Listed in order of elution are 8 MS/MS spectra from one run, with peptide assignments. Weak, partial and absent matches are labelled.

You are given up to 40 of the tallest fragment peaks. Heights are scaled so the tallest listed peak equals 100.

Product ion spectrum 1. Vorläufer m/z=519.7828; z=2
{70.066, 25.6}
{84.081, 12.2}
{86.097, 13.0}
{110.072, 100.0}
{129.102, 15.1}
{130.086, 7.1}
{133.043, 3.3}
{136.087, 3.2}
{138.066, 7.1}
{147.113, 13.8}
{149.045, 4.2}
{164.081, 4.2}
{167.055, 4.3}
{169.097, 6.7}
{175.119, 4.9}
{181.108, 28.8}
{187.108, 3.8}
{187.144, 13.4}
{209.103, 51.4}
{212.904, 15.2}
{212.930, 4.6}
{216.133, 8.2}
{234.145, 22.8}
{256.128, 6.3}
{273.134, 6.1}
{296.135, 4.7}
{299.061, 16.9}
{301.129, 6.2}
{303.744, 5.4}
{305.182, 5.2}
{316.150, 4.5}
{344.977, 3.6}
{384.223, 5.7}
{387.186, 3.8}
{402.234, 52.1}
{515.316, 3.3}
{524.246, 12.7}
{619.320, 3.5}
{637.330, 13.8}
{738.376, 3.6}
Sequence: HASVEIPASK
Assignment confidence: 99%
Chemical formula: C45H75N13O15
Theoretical neutral mass: 1037.5506 Da
Matched intensity: 80%
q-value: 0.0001
Marked peaks: 147.113 (y1), 234.145 (y2), 305.182 (y3), 402.234 (y4), 515.316 (y5), 209.103 (b2), 296.135 (b3), 524.246 (b5), 637.330 (b6), 129.102 (y1-H2O), 130.086 (y1-NH3), 216.133 (y2-H2O), 384.223 (y4-H2O), 619.320 (b6-H2O), 181.108 (a2), 169.097 (int PA), 187.108 (int SV), 256.128 (int PAS), 316.150 (int SVE), 387.186 (int ASVE), 70.066 (imm P), 84.081 (imm K-NH3), 86.097 (imm L/I), 110.072 (imm H)

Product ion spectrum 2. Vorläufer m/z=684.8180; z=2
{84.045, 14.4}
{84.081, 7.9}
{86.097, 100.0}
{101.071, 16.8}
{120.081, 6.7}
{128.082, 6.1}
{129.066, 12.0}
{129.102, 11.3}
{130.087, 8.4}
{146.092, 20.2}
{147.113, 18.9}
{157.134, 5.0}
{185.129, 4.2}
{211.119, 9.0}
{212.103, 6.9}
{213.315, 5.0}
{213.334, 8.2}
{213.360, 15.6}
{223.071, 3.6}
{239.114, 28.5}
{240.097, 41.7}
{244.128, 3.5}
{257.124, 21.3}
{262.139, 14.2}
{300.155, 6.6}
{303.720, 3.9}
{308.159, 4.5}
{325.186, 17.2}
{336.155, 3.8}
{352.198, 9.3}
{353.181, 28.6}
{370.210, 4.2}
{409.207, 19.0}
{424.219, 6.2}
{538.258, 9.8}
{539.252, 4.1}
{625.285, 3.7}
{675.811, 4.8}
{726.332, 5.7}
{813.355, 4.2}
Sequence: QQIADSTSEFDK
Assignment confidence: 99%
Chemical formula: C57H89N15O24
Theoretical neutral mass: 1367.6205 Da
Matched intensity: 78%
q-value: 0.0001
Marked peaks: 147.113 (y1), 262.139 (y2), 409.207 (y3), 538.258 (y4), 625.285 (y5), 726.332 (y6), 813.355 (y7), 257.124 (b2), 370.210 (b3), 129.102 (y1-H2O), 130.087 (y1-NH3), 244.128 (y2-H2O), 239.114 (b2-H2O), 240.097 (b2-NH3), 352.198 (b3-H2O), 353.181 (b3-NH3), 424.219 (b4-NH3), 539.252 (b5-NH3), 101.071 (a1), 675.811 (parent-H2O++), 157.134 (int IA-CO), 185.129 (int IA), 300.155 (int IAD), 84.045 (imm E-H2O), 84.081 (imm K-NH3), 86.097 (imm L/I), 120.081 (imm F)

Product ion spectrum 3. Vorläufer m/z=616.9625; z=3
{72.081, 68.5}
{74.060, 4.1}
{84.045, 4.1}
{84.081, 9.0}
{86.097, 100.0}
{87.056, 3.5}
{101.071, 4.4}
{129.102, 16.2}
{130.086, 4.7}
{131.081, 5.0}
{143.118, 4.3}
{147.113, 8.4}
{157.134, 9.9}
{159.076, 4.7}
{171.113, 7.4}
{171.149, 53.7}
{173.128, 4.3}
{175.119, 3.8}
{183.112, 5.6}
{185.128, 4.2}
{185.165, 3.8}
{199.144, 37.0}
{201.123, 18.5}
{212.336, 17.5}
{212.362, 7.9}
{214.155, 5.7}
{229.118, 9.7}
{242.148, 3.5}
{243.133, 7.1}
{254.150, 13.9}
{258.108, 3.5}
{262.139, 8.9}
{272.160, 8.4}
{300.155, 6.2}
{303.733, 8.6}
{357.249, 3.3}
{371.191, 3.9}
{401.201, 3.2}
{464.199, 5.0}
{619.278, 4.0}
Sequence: VVISAIEEDDDAKSDDK
Assignment confidence: 90%
Chemical formula: C76H125N19O34
Theoretical neutral mass: 1847.8636 Da
Matched intensity: 80%
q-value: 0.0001
Marked peaks: 147.113 (y1), 74.060 (y1++), 262.139 (y2), 464.199 (y4), 199.144 (b2), 129.102 (y1-H2O), 130.086 (y1-NH3), 171.149 (a2), 131.081 (int SA-CO), 157.134 (int AI-CO), 159.076 (int SA), 173.128 (int IS-CO), 183.112 (int IS-H2O), 185.128 (int AI), 201.123 (int IS), 243.133 (int IE), 254.150 (int ISA-H2O), 272.160 (int ISA), 401.201 (int SAIE), 72.081 (imm V), 84.045 (imm E-H2O), 84.081 (imm K-NH3), 86.097 (imm L/I)

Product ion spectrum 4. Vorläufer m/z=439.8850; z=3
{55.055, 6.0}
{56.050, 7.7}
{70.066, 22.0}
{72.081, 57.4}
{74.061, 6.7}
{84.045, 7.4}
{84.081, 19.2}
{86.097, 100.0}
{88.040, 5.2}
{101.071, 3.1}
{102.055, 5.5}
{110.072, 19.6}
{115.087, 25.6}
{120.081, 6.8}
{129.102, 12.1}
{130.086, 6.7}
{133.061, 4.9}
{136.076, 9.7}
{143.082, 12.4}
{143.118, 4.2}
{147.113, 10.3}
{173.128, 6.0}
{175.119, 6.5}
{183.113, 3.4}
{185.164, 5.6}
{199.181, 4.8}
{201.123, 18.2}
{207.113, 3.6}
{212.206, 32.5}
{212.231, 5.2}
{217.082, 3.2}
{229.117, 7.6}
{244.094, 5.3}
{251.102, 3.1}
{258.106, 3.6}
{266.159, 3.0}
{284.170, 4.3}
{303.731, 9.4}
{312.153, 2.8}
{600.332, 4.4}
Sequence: TYDSLPIYSMK
Assignment confidence: 60%
Next best: anything else, probability 40%
Marked peaks: 147.113 (y1), 74.061 (y1++), 129.102 (y1-H2O), 130.086 (y1-NH3), 70.066 (imm P), 84.081 (imm K-NH3), 86.097 (imm L/I), 88.040 (imm D), 136.076 (imm Y)

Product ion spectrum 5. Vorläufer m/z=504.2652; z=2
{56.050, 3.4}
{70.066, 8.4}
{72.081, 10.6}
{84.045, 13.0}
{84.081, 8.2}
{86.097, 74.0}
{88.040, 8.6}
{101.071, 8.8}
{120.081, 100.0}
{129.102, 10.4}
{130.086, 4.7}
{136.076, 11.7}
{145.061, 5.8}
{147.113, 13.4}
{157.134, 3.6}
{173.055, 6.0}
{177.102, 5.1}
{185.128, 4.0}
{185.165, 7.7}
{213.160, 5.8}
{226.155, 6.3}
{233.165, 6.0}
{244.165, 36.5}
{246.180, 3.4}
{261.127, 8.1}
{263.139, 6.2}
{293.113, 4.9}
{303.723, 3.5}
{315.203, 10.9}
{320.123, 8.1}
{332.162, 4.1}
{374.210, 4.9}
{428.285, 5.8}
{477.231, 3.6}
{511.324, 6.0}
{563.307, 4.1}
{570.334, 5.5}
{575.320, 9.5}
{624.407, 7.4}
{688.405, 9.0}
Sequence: DGFLM[+15.9949]IAPK
Assignment confidence: 99%
Chemical formula: C46H74N10O13S
Theoretical neutral mass: 1006.5158 Da
Matched intensity: 78%
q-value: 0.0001
Marked peaks: 147.113 (y1), 244.165 (y2), 315.203 (y3), 428.285 (y4), 575.320 (y5), 688.405 (y6), 173.055 (b2), 320.123 (b3), 129.102 (y1-H2O), 130.086 (y1-NH3), 226.155 (y2-H2O), 511.324 (y5-CH4SO), 624.407 (y6-CH4SO), 88.040 (a1), 145.061 (a2), 157.134 (int IA-CO), 185.128 (int IA), 261.127 (int LM[+15.9949]), 332.162 (int M[+15.9949]IA), 374.210 (int LM[+15.9949]I), 70.066 (imm P), 84.081 (imm K-NH3), 86.097 (imm L/I), 120.081 (imm F)

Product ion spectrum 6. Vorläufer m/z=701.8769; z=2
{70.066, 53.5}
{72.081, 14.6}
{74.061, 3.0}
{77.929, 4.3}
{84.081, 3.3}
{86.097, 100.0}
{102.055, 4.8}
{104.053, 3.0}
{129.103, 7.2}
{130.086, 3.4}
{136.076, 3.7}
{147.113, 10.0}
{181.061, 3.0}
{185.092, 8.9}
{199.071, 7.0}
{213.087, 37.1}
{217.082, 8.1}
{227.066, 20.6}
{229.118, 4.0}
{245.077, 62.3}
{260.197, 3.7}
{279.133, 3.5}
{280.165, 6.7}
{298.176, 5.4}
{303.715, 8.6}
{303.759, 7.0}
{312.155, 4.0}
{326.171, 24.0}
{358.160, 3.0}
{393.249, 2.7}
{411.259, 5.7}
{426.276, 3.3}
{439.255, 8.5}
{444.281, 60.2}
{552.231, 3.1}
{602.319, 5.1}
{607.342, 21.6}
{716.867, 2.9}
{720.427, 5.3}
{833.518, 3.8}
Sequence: EDLPDLLYPSLK
Assignment confidence: 99%
Chemical formula: C65H103N13O21
Theoretical neutral mass: 1401.7391 Da
Matched intensity: 87%
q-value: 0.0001
Marked peaks: 147.113 (y1), 260.197 (y2), 444.281 (y4), 607.342 (y5), 720.427 (y6), 833.518 (y7), 245.077 (b2), 358.160 (b3), 129.103 (y1-H2O), 130.086 (y1-NH3), 227.066 (b2-H2O), 552.231 (b5-H2O), 102.055 (a1), 217.082 (a2), 185.092 (int PS), 213.087 (int PD), 229.118 (int DL), 280.165 (int PSL-H2O), 298.176 (int PSL), 326.171 (int DLP), 439.255 (int LPDL), 602.319 (int PDLLY), 70.066 (imm P), 84.081 (imm K-NH3), 86.097 (imm L/I), 136.076 (imm Y)

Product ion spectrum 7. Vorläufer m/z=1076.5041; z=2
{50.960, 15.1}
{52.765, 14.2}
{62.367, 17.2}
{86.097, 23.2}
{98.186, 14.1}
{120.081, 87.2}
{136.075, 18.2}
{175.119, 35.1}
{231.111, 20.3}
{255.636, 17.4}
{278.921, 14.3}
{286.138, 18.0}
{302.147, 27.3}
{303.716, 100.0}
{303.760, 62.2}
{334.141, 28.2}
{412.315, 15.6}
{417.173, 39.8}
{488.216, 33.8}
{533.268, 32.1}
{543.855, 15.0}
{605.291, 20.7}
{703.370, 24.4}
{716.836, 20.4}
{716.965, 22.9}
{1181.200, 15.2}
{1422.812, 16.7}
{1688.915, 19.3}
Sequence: DAFTAVDYYQQFGLTQER
Assignment confidence: 90%
Chemical formula: C97H138N24O32
Theoretical neutral mass: 2150.9909 Da
Matched intensity: 48%
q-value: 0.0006
Marked peaks: 175.119 (y1), 533.268 (y4), 703.370 (y6), 716.836 (y11++), 334.141 (b3), 605.291 (b6), 417.173 (b4-H2O), 488.216 (b5-H2O), 286.138 (int AVD), 86.097 (imm L/I), 120.081 (imm F), 136.075 (imm Y)

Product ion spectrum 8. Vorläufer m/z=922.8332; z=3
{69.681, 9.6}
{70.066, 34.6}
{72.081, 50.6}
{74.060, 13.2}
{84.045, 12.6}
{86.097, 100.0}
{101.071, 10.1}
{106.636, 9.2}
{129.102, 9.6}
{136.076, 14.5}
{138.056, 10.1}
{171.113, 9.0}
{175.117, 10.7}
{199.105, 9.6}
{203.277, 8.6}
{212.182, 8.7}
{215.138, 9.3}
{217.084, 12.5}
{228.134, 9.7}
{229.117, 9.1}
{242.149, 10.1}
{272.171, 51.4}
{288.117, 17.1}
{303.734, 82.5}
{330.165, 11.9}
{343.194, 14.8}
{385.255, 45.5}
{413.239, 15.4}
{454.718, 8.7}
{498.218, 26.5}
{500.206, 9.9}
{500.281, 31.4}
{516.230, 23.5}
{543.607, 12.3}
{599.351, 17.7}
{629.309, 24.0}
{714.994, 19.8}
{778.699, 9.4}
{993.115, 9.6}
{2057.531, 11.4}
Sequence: ADTLDILPTTIQLSESEVQLVDLPR
Assignment confidence: 90%
Chemical formula: C121H204N30O43
Theoretical neutral mass: 2765.4699 Da
Matched intensity: 70%
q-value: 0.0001
Marked peaks: 175.117 (y1), 272.171 (y2), 385.255 (y3), 500.281 (y4), 599.351 (y5), 288.117 (b3), 516.230 (b5), 629.309 (b6), 498.218 (b5-H2O), 171.113 (int PT-CO), 199.105 (int PT), 215.138 (int TL), 228.134 (int VQ), 229.117 (int LD), 242.149 (int IQ), 330.165 (int DTL), 343.194 (int TIQ), 413.239 (int LPTT), 70.066 (imm P), 72.081 (imm V), 74.060 (imm T), 84.045 (imm E-H2O), 86.097 (imm L/I), 101.071 (imm Q)

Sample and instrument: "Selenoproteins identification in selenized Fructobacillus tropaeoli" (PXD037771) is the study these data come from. The origin of the sample is Fructobacillus tropaeoli. The sample: strain: CRL 2034; material: cell-free extract; medium: MRSf; time: 24 h growth; extract: size-exclusion chromatography selenium peak fraction, trypsin digest. Enzyme: trypsin. Recorded with HCD fragmentation (instrument: Q Exactive HF).